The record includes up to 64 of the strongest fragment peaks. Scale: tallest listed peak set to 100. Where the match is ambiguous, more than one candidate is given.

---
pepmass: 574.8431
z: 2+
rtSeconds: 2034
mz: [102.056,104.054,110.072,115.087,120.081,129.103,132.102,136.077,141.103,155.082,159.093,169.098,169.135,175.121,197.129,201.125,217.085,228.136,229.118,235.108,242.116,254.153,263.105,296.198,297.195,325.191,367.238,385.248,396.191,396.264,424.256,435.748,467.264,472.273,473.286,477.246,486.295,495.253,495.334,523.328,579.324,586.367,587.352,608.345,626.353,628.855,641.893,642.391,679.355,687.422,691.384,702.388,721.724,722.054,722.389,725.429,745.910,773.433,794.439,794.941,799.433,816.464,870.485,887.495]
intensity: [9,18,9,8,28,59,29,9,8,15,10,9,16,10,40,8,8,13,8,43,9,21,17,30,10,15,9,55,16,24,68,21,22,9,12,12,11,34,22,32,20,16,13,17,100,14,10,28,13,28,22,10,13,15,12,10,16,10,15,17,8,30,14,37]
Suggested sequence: AGVPVVPGSPGVL (confidence 99%)
PTMs: none; Formula: C53H89N13O15; Calculated mass: 1147.6601 Da; Precursor error: +10.0 ppm; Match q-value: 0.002; Protein match: Biotin carboxylase (SAMN02745219_01776, A0A1M6GLE0); Position in protein: 126-138; Precursor neutral mass: 1147.672 Da; Order taken from the database: A1-V3, P7-G8, P10-V12
Marked peaks:
626.35 y7
424.26 b5
385.25 y4
523.33 b6
296.20 internal-VPV
132.10 y1
396.26 a5
495.33 a6
254.15 internal-GVP
608.35 y7-H2O
396.19 internal-PGSPG
325.19 b4
228.14 b3
725.43 y8
297.20 a4
472.27 y5
242.12 internal-PGS
367.24 y4-H2O

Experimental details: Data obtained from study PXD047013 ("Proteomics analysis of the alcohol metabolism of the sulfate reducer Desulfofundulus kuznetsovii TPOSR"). Organism(s): Desulfofundulus sp. TPOSR. Digestion: trypsin. Acquisition: HCD on Orbitrap Exploris 480.